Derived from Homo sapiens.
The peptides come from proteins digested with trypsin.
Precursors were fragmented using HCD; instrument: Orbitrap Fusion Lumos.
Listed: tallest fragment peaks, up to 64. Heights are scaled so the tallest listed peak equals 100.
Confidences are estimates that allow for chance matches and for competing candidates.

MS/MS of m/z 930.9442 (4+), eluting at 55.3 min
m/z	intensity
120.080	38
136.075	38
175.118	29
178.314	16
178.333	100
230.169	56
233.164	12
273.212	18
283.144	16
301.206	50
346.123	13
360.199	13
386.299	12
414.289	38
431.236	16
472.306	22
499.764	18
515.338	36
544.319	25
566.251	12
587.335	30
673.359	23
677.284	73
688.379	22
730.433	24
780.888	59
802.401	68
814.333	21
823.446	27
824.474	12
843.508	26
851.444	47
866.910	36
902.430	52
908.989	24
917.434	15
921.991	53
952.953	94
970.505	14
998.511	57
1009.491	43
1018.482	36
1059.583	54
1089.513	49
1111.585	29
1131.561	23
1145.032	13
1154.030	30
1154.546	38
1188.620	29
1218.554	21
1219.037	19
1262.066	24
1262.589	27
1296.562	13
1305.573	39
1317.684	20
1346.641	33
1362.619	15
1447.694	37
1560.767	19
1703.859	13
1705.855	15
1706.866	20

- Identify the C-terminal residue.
  Arginine, written R.

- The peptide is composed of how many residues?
  Length: 27 residues.

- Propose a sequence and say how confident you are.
  NK[TMT6plex]DTYFLSSEEC[Carbamidomethyl]ITAGDFQNK[TMT6plex]HPNMC[Carbamidomethyl]R, 0.99

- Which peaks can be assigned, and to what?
    120.080 imm(F)
  136.075 imm(Y)
  175.118 y1
  230.169 intact tag
  346.123 internal SEE
  472.306 b2
  499.764 b6^2
  587.335 b3
  677.284 y5
  688.379 b4
  780.888 y10^2
  814.333 y6
  823.446 a5
  851.444 b5
  866.910 y12^2
  902.430 y13^2
  952.953 y14^2
  998.511 b6
  1009.491 y15^2
  1089.513 y16^2
  1111.585 b7
  1145.032 y17-H2O^2
  1154.030 y17^2
  1218.554 b19^2
  1262.066 y19^2
  1305.573 y20^2
  1560.767 y10

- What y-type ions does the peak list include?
  y1, y5, y6, y10, y12, y13, y14, y15, y16, y17, y19 and y20.

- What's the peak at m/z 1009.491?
  The ion at m/z 1009.491 is y15^2, corresponding to the last 15 residues (ITAGDFQNKHPNMCR), charge 2+.

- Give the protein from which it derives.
  Nuclear protein localization protein 4 homolog (NPLOC4, Q8TAT6), residues 330 to 356.

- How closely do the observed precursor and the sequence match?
  We calculate m/z 930.9457, so the error is -1.6 ppm.